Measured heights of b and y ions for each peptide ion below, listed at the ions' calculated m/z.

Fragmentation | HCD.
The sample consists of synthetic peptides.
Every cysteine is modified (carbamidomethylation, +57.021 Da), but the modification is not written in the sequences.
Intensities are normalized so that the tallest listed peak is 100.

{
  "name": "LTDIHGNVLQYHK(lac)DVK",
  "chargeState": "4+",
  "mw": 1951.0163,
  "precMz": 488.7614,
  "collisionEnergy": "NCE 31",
  "mz_values": [147.113, 215.139, 246.181, 290.658, 319.169, 330.166, 349.695, 361.208, 425.725, 431.227, 439.238, 443.250, 495.256, 503.932, 541.626, 551.798, 561.324, 579.969, 580.309, 613.651, 637.330, 658.354, 686.865, 698.383, 751.373, 755.394, 811.936, 850.442, 861.446, 869.450, 989.505, 1091.584, 1102.589, 1372.722],
  "intensity_values": [72.31, 28.64, 100.00, 2.14, 7.75, 8.60, 8.11, 5.47, 3.41, 11.85, 1.98, 0.43, 10.25, 38.57, 17.11, 6.09, 16.78, 21.88, 16.65, 37.65, 1.12, 5.39, 32.62, 14.54, 1.25, 16.14, 0.34, 19.23, 29.88, 3.49, 11.95, 0.63, 4.10, 2.24],
  "assignment": ["y1", "b2", "y2", "b5^2+", "b6^2+", "b3", "y5^2+", "y3", "b8^2+", "y6^2+", "y10^3+", "b4", "y7^2+", "y12^3+", "y13^3+", "y8^2+", "y4", "y14^3+", "b5", "y15^3+", "b6", "y10^2+", "y11^2+", "y5", "b7", "y12^2+", "y13^2+", "b8", "y6", "y14^2+", "y7", "b10", "y8", "y11"]
}

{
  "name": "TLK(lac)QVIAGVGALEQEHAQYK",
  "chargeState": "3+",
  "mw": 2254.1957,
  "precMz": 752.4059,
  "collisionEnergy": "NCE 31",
  "mz_values": [147.113, 215.139, 272.160, 310.176, 378.237, 415.255, 438.235, 442.266, 509.272, 543.314, 573.283, 612.372, 637.312, 642.382, 646.331, 686.846, 715.357, 750.876, 775.373, 807.418, 826.503, 856.952, 883.525, 909.491, 1021.039, 1032.474, 1145.559, 1216.596, 1273.617, 1429.707, 1500.744, 1613.828],
  "intensity_values": [79.48, 91.17, 25.42, 26.47, 9.33, 84.64, 20.01, 15.35, 93.01, 26.10, 43.82, 2.97, 76.57, 32.39, 41.81, 36.60, 21.40, 86.37, 47.50, 11.01, 4.47, 11.49, 14.17, 7.21, 12.34, 100.00, 70.90, 17.33, 79.02, 32.36, 5.62, 1.87],
  "assignment": ["y1", "b2", "b4^2+", "y2", "b6^2+", "b3", "y3", "b8^2+", "y4", "b4", "y9^2+", "b12^2+", "y11^2+", "b5", "y5", "y12^2+", "y13^2+", "y14^2+", "y6", "y15^2+", "b7", "y16^2+", "b8", "b17^2+", "y18^2+", "y8", "y9", "y10", "y11", "y13", "y14", "y15"]
}

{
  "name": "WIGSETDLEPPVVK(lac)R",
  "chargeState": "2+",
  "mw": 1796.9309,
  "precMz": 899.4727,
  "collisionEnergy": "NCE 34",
  "mz_values": [175.119, 300.171, 357.192, 375.235, 474.303, 670.425, 767.477, 789.341, 896.520, 1009.604, 1124.631, 1225.679, 1354.721, 1441.753, 1498.775, 1611.859],
  "intensity_values": [15.95, 6.20, 2.03, 3.81, 5.70, 5.60, 100.00, 2.54, 16.71, 17.90, 13.56, 20.51, 5.34, 6.62, 33.11, 3.66],
  "assignment": ["y1", "b2", "b3", "y2", "y3", "y5", "y6", "b7", "y7", "y8", "y9", "y10", "y11", "y12", "y13", "y14"]
}

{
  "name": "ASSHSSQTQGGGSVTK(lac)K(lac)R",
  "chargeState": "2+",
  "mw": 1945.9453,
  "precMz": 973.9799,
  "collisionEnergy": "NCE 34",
  "mz_values": [175.119, 383.167, 470.199, 676.399, 685.290, 851.429, 914.396, 976.542, 1033.564, 1161.622, 1262.670, 1390.729, 1477.760, 1564.792],
  "intensity_values": [31.32, 50.63, 40.26, 32.32, 19.62, 30.18, 16.93, 36.13, 100.00, 55.32, 63.43, 40.55, 79.39, 71.48],
  "assignment": ["y1", "b4", "b5", "y4", "b7", "y15^2+", "b9", "y8", "y9", "y10", "y11", "y12", "y13", "y14"]
}

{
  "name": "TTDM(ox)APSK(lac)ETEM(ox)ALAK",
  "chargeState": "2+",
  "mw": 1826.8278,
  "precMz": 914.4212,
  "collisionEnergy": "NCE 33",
  "mz_values": [147.113, 203.103, 218.150, 318.130, 465.165, 536.202, 549.307, 646.824, 779.397, 908.439, 1292.640],
  "intensity_values": [60.50, 23.25, 47.90, 71.48, 28.78, 26.42, 22.39, 14.93, 26.81, 24.34, 100.00],
  "assignment": ["y1", "b2", "y2", "b3", "b4", "b5", "y5", "y11^2+", "y7", "y8", "y11"]
}

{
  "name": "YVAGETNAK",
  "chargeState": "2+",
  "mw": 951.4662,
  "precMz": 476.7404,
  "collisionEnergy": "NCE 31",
  "mz_values": [147.113, 218.150, 263.139, 332.193, 334.176, 395.209, 433.241, 520.240, 562.283, 619.305, 690.342, 735.331, 789.410, 806.368],
  "intensity_values": [21.17, 6.10, 31.57, 7.00, 3.07, 0.63, 12.04, 1.09, 3.53, 19.92, 100.00, 0.43, 11.22, 0.35],
  "assignment": ["y1", "y2", "b2", "y3", "b3", "y8^2+", "y4", "b5", "y5", "y6", "y7", "b7", "y8", "b8"]
}

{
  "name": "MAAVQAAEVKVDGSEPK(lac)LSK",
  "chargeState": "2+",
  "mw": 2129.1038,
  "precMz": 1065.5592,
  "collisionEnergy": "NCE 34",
  "mz_values": [147.113, 234.145, 347.229, 547.345, 644.398, 773.440, 860.472, 917.494, 1032.521, 1131.589],
  "intensity_values": [8.45, 16.31, 14.11, 5.26, 100.00, 7.76, 5.15, 31.81, 44.26, 39.99],
  "assignment": ["y1", "y2", "y3", "y4", "y5", "y6", "y7", "y8", "y9", "y10"]
}

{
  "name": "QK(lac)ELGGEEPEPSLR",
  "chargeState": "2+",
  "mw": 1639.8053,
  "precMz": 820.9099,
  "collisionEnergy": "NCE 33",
  "mz_values": [175.119, 288.203, 329.182, 375.235, 458.225, 472.288, 601.330, 628.330, 698.383, 827.426, 956.468, 1013.490, 1070.511, 1183.595, 1312.638],
  "intensity_values": [21.64, 6.23, 17.59, 3.65, 16.55, 52.78, 3.32, 3.58, 60.69, 26.68, 7.64, 31.13, 100.00, 44.04, 49.27],
  "assignment": ["y1", "y2", "b2", "y3", "b3", "y4", "y5", "b5", "y6", "y7", "y8", "y9", "y10", "y11", "y12"]
}